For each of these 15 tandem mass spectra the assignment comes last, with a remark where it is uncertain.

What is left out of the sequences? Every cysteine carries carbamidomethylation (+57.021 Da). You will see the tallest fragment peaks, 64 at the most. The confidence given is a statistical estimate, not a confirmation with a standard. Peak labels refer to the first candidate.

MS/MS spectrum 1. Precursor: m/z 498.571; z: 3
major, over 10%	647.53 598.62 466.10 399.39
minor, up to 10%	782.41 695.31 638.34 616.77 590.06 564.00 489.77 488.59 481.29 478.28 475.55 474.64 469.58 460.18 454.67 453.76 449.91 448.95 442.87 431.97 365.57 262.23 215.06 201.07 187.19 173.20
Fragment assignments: 262.23 [y2 +SR]; 442.87 [y7++]; 564.00 [y9++ +LE]; 647.53 [y10++ +S[Phospho]]; 431.97 [y10+++]; 469.58 [y11+++ +L]; 598.62 [y10-H3PO4++]; 399.39 [y10-H3PO4+++]; 173.20 [a2]; 466.10 [precursor-H3PO4+++]
Putative peptide: SLS[Phospho]LEHEKVESR
Chance of being right: 0.98
Calculated monoisotopic mass: 1492.6923 Da

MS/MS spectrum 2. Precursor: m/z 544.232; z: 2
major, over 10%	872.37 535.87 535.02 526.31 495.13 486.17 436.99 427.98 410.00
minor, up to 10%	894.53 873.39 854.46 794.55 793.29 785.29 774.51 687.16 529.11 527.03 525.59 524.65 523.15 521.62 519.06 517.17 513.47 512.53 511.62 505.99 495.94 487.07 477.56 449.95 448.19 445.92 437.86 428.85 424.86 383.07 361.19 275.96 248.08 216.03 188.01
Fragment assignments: 361.19 [y2 +WR]; 448.19 [y3 +S]; 785.29 [y6 +GS[Phospho]L]; 872.37 [y7 +S]; 436.99 [y7++]; 216.03 [b2 +NT]; 527.03 [b5 +SGS[Phospho]]; 774.51 [y7-H3PO4]; 495.13 [precursor-H3PO4++]; 535.02 [precursor-H2O++]; 873.39 [y7 isotope]
Putative peptide: NTSGS[Phospho]LSWR
Chance of being right: 0.85
Also possible: NTS[Phospho]GSLSWR (confidence 0.15)
Calculated monoisotopic mass: 1086.4495 Da

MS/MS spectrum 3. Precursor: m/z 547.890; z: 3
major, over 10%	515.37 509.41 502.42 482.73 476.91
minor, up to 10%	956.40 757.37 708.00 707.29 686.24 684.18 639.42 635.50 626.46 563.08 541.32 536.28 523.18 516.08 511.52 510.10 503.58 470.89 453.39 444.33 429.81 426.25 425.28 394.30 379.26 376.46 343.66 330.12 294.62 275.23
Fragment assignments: 686.24 [y5]; 343.66 [y5++]; 502.42 [y8++ +PGY]; 509.41 [y12+++]; 639.42 [b5]; 294.62 [y5-H3PO4++]; 453.39 [y8-H3PO4++]; 476.91 [y12-H3PO4+++]; 635.50 [b11-H3PO4++]; 444.33 [a4]; 515.37 [precursor-H3PO4+++]
Putative peptide: DIRSS[Phospho]PGYS[Phospho]DEKK
Chance of being right: 0.80
Also possible: DIRS[Phospho]SPGYS[Phospho]DEKK (confidence 0.20)

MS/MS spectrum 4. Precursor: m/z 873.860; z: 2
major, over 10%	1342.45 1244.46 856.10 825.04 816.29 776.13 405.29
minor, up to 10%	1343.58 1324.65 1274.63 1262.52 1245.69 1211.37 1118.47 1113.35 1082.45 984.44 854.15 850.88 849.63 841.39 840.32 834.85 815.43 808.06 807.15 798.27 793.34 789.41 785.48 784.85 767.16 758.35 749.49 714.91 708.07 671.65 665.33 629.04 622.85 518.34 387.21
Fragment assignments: 405.29 [y4]; 518.34 [y5 +L]; 793.34 [y7 +KF]; 1082.45 [b9]; 1342.45 [b11 +FL]; 387.21 [y4-H2O]; 856.10 [b8-H3PO4]; 984.44 [b9-H3PO4]; 1211.37 [b10-H2O]; 1244.46 [b11-H3PO4]; 1324.65 [b11-H2O]; 758.35 [b14-H3PO4++]; 825.04 [precursor-H3PO4++]; 1343.58 [b11 isotope]
Putative peptide: S[Phospho]FGTRS[Phospho]GTKFLPSSD
Chance of being right: 0.65
Also possible: SFGT[Phospho]RS[Phospho]GTKFLPSSD (confidence 0.20); S[Phospho]FGTRSGT[Phospho]KFLPSSD (confidence 0.10)

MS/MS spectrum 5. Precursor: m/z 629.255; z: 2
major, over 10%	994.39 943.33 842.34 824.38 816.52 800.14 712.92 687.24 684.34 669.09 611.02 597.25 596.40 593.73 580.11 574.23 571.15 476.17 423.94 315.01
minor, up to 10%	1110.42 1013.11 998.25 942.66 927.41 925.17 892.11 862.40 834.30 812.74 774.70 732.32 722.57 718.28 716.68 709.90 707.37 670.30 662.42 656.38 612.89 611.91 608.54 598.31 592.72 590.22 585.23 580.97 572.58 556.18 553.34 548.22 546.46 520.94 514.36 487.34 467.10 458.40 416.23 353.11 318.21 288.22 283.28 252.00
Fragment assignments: 315.01 [y2 +S[Phospho]E]; 574.23 [y5 +SAT]; 687.24 [y6 +I]; 834.30 [y7 +F]; 353.11 [b4]; 571.15 [b6 +AF]; 684.34 [b7 +I]; 842.34 [b9 +SA]; 943.33 [b10 +T]; 1110.42 [b11 +S[Phospho]]; 318.21 [y3-H3PO4]; 476.17 [y5-H3PO4]; 556.18 [y5-H2O]; 553.34 [b6-H2O]; 824.38 [b9-H2O]; 580.11 [precursor-H3PO4++]
Putative peptide: [Gln->pyro-Glu]-QPGSAFISATS[Phospho]E
Chance of being right: 0.98
Calculated monoisotopic mass: 1256.4962 Da

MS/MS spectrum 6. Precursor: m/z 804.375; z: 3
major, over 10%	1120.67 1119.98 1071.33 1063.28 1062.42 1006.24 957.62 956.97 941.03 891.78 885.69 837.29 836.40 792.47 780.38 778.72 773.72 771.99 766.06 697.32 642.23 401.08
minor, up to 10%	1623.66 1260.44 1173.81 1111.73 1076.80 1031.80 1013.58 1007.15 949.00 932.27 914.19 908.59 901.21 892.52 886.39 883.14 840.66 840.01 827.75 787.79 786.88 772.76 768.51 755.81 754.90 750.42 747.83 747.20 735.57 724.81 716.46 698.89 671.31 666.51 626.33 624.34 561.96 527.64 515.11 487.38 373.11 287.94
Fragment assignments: 487.38 [y4]; 697.32 [y6 +PL]; 773.72 [y14++]; 885.69 [y16++ +GS[Phospho]]; 1006.24 [y18++ +LQ]; 1119.98 [y20++ +DI]; 747.20 [y20+++]; 287.94 [b3 +ATD]; 401.08 [b4 +I]; 642.23 [b6 +LQ]; 780.38 [y7-H3PO4]; 561.96 [y11-H3PO4++]; 626.33 [y12-H3PO4++]; 666.51 [y12-H2O++]; 836.40 [y16-H3PO4++]; 956.97 [y18-H3PO4++]; 1013.58 [y19-H3PO4++]; 1071.33 [y20-H3PO4++]; 624.34 [b6-H2O]; 1260.44 [b12-H2O]; 914.19 [b18-H3PO4++]; 1062.42 [b10 or y19++]; 771.99 [precursor-H3PO4+++]
Putative peptide: ATDILQGS[Phospho]PVESGPTT[Phospho]PLPDKK
Chance of being right: 0.50
Also possible: ATDILQGS[Phospho]PVES[Phospho]GPTTPLPDKK (confidence 0.40); ATDILQGS[Phospho]PVESGPT[Phospho]TPLPDKK (confidence 0.05)

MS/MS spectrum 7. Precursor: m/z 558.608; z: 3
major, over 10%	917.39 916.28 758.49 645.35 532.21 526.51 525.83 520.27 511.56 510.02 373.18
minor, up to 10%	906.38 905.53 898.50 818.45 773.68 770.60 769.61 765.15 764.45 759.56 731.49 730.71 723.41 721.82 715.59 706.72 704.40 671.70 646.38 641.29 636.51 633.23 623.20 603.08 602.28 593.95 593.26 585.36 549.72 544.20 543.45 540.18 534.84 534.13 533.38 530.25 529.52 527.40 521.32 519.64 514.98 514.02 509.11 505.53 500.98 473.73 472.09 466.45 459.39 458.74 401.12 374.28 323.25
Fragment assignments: 373.18 [y3 +PEK]; 540.18 [y4 +S[Phospho]]; 641.29 [y5 +T]; 458.74 [y7++ +FK]; 532.21 [b4]; 645.35 [b5 +L]; 758.49 [b6 +I]; 905.53 [b7 +F]; 510.02 [b12+++]; 818.45 [y7-H3PO4]; 602.28 [b10-H3PO4++]; 715.59 [b12-H3PO4++]; 525.83 [precursor-H3PO4+++]; 374.28 [y3 isotope]; 533.38 [b4 isotope]; 646.38 [b5 isotope]; 906.38 [b7 isotope]
Putative peptide: RCTNLIFKTS[Phospho]PEK
Chance of being right: 0.95
Calculated monoisotopic mass: 1672.8008 Da

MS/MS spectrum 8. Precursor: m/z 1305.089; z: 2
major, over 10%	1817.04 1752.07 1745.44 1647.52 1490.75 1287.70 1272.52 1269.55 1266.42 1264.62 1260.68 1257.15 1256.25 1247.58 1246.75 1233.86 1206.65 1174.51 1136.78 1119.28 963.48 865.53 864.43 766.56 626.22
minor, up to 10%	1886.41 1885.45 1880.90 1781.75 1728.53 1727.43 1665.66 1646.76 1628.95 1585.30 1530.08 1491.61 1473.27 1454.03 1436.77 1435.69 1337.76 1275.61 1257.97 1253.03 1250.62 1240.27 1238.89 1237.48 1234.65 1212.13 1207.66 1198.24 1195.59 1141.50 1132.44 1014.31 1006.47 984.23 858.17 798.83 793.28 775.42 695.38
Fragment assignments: 626.22 [y6]; 793.28 [y7 +S[Phospho]]; 864.43 [y8 +A]; 963.48 [y9 +V]; 1119.28 [y11 +GV]; 1435.69 [y14 +NSD]; 1880.90 [y18]; 1141.50 [y21++ +QCL]; 1174.51 [b10]; 1490.75 [b13 +NSD]; 1817.04 [b17]; 695.38 [y7-H3PO4]; 775.42 [y7-H2O]; 766.56 [y8-H3PO4]; 865.53 [y9-H3PO4]; 1136.78 [y12-H3PO4]; 1337.76 [y14-H3PO4]; 1260.68 [a11]; 1256.25 [precursor-H3PO4++]; 1436.77 [y14 isotope]; 1491.61 [b13 isotope]
Putative peptide: LVDQCLESNDNSDGVVAS[Phospho]PALPTK
Chance of being right: 0.85
Calculated monoisotopic mass: 2608.1728 Da

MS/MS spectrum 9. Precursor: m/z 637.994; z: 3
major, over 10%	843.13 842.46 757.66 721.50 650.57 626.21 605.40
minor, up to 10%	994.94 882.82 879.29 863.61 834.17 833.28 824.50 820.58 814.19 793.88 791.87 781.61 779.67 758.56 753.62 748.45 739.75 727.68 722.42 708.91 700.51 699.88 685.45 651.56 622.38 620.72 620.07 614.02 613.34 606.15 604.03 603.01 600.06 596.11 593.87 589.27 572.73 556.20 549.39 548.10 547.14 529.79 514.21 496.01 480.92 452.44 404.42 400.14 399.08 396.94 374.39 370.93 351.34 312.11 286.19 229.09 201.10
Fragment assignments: 404.42 [y4]; 721.50 [y7 +STE]; 820.58 [y8 +V]; 529.79 [y10++ +GT[Phospho]]; 650.57 [y12++ +IK]; 699.88 [y13++ +V]; 757.66 [y14++ +D]; 814.19 [y15++ +L]; 842.46 [y16++ +G]; 229.09 [b2 +DL]; 286.19 [b3 +G]; 514.21 [b5 +LD]; 613.34 [b6 +V]; 452.44 [y9-H3PO4++]; 480.92 [y10-H3PO4++]; 201.10 [a2]; 547.14 [b10++ or b11-H3PO4++]; 605.40 [precursor-H3PO4+++]; 722.42 [y7 isotope]
Putative peptide: DLGLDVIKGT[Phospho]VSTEGSIK
Chance of being right: 0.85
Also possible: DLGLDVIKGTVS[Phospho]TEGSIK (confidence 0.05)
Calculated monoisotopic mass: 1910.9602 Da

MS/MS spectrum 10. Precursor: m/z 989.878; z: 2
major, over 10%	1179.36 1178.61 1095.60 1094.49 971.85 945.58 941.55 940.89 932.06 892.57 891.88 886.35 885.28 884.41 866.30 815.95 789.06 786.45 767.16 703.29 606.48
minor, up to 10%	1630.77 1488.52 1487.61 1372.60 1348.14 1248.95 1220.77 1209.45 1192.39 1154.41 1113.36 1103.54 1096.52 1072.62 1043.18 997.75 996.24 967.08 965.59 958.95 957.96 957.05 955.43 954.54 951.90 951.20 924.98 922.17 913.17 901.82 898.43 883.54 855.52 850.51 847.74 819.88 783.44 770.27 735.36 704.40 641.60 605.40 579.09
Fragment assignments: 606.48 [y4]; 703.29 [y5 +P]; 884.41 [y6 +T[Phospho]]; 1094.49 [y8 +PL]; 1209.45 [y9 +D]; 1372.60 [y10 +Y]; 1487.61 [y11 +D]; 770.27 [b7]; 885.28 [b8 +D]; 1095.60 [b10 +PL]; 1630.77 [b14]; 815.95 [b14++]; 786.45 [y6-H3PO4]; 866.30 [y6-H2O]; 1192.39 [y9-NH3]; 945.58 [y15-H2O++]; 1178.61 [b11-H3PO4]; 767.16 [b14-H3PO4++]; 850.51 [b15-H3PO4++]; 605.40 [y5-H3PO4 or y9++]; 940.89 [precursor-H3PO4++]; 704.40 [y5 isotope]; 886.35 [b8 isotope]; 1096.52 [b10 isotope]
Putative peptide: AGEAYDYDPLT[Phospho]PTRS[Phospho]Y
Chance of being right: 0.85
Also possible: AGEAYDYDPLT[Phospho]PT[Phospho]RSY (confidence 0.05)
Calculated monoisotopic mass: 1977.7435 Da

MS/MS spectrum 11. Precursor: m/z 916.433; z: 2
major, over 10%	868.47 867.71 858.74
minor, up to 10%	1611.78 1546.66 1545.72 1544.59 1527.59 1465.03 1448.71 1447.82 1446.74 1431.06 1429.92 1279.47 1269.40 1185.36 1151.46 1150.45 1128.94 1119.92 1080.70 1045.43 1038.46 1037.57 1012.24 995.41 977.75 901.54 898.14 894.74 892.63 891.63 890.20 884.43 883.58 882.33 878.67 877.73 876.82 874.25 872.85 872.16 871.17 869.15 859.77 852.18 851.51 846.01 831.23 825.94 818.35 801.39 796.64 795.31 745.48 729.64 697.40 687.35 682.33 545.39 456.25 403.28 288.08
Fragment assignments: 288.08 [y2 +IR]; 545.39 [y5 +AAD]; 1037.57 [y9]; 1150.45 [y10 +L]; 1544.59 [b13]; 697.40 [b6-H3PO4]; 1269.40 [b10-H2O]; 1446.74 [b13-H3PO4]; 867.71 [precursor-H3PO4++]; 1038.46 [y9 isotope]; 1151.46 [y10 isotope]; 1447.82 [b13-H3PO4 isotope]; 1545.72 [b13 isotope]
Putative peptide: TRS[Phospho]EQLYETVAADIR
Chance of being right: 0.55
Also possible: T[Phospho]RSEQLYETVAADIR (confidence 0.45)

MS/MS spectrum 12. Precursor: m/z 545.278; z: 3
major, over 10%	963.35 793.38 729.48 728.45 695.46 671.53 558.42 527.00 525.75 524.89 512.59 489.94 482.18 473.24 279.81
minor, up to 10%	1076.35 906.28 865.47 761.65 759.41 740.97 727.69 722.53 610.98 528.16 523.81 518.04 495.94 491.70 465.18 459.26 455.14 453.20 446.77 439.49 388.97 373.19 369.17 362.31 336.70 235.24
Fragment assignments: 362.31 [y4]; 558.42 [y6 +PV]; 279.81 [y6++]; 671.53 [y7 +L]; 336.70 [y7++]; 728.45 [y8 +G]; 793.38 [b8]; 906.28 [b9 +L]; 963.35 [b10 +G]; 482.18 [b10++]; 1076.35 [b11 +L]; 610.98 [y14-H2O++]; 865.47 [b10-H3PO4]; 473.24 [b10-H2O++]; 489.94 [b11-H3PO4++]; 465.18 [a4]; 695.46 [b16-H3PO4++ or b8-H3PO4]
Putative peptide: DIS[Phospho]PTAAGLGLPVTGGK
Chance of being right: 0.80
Also possible: DISPT[Phospho]AAGLGLPVTGGK (confidence 0.10)

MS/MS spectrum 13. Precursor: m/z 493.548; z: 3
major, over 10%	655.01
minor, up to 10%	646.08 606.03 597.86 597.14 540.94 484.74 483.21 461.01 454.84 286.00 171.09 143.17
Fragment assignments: 540.94 [y9++]; 655.01 [y11++ +DI]; 171.09 [b2 +GL]; 606.03 [y11-H3PO4++]; 461.01 [precursor-H3PO4+++]
Putative peptide: GLDIDTAGHHYT[Phospho]V
Chance of being right: 0.40
Also possible: GLDIDT[Phospho]AGHHYTV (confidence 0.30); GLDIDTAGHHY[Phospho]TV (confidence 0.20)

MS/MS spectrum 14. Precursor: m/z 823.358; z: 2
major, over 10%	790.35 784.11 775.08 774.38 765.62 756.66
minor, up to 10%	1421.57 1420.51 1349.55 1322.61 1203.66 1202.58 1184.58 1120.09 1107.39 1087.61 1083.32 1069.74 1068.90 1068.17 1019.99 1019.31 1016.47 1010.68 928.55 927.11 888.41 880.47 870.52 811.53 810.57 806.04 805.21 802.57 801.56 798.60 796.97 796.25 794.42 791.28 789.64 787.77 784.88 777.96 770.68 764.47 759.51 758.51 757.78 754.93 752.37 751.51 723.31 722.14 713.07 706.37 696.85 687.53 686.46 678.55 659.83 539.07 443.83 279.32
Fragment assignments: 1349.55 [y12]; 1420.51 [y13 +A]; 759.51 [y14++ +P]; 888.41 [b8]; 1016.47 [b9 +K]; 1202.58 [b11 +AD]; 1322.61 [y13-H3PO4]; 1184.58 [b11-H2O]; 774.38 [precursor-H3PO4++]; 1203.66 [b11 isotope]; 1421.57 [y13 isotope]
Putative peptide: KPALEFSDKADGNS[Phospho]S
Chance of being right: 0.98
Calculated monoisotopic mass: 1644.7032 Da

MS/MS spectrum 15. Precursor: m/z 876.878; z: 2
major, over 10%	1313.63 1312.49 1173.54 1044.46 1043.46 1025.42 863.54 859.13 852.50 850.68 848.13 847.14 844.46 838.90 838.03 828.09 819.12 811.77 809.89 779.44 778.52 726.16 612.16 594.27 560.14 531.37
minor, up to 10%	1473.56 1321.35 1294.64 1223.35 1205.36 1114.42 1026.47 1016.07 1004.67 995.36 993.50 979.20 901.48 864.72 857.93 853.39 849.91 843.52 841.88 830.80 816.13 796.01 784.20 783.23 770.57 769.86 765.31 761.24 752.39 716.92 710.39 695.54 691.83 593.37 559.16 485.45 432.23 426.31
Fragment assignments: 432.23 [y4]; 531.37 [y5 +V]; 1043.46 [y9]; 1114.42 [y10 +A]; 1312.49 [y12 +PT]; 710.39 [b7]; 1321.35 [b12]; 1025.42 [y9-H2O]; 1294.64 [y12-H2O]; 778.52 [y15-H3PO4++]; 612.16 [b7-H3PO4]; 859.13 [b8-H2O]; 1223.35 [b12-H3PO4]; 828.09 [precursor-H3PO4++]; 1044.46 [y9 isotope]
Putative peptide: VSSS[Phospho]PTAS[Phospho]PTFVSTPK
Chance of being right: 0.25
Also possible: VSSS[Phospho]PTASPTFVS[Phospho]TPK (confidence 0.15); VSSS[Phospho]PTASPTFVST[Phospho]PK (confidence 0.10); VS[Phospho]SSPTAS[Phospho]PTFVSTPK (confidence 0.10)

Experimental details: The material is from Arabidopsis thaliana. Protease used: trypsin. Spectrometer: LTQ Orbitrap. The fragment scans are low resolution (about ±0.5 m/z).